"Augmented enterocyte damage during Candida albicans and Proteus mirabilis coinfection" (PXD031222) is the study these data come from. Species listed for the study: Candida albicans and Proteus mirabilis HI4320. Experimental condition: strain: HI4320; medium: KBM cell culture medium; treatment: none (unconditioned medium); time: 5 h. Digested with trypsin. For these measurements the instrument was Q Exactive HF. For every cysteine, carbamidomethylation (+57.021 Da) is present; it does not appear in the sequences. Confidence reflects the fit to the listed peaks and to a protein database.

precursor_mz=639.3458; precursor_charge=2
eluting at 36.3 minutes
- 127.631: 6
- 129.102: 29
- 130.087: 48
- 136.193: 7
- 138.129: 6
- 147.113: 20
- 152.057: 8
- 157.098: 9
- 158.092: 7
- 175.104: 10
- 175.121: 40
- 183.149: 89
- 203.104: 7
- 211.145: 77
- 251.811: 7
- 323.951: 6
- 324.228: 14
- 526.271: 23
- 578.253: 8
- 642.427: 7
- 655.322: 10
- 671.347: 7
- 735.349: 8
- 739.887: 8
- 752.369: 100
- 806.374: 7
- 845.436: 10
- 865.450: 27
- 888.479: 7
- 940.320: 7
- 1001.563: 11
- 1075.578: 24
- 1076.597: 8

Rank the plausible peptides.
TTPILPEHVDR, near certain

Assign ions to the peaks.
* 175.121 = y1
* 526.271 = y4
* 655.322 = y5
* 752.369 = y6
* 865.450 = y7
* 1075.578 = y9
* 203.104 = b2
* 158.092 = y1-17
* 735.349 = y6-17
* 175.104 = a2
* 324.228 = PIL internal
* 578.253 = PEHVD internal

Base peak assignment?
m/z 752.369: y6, the last 6 residues (PEHVDR), charge 1+.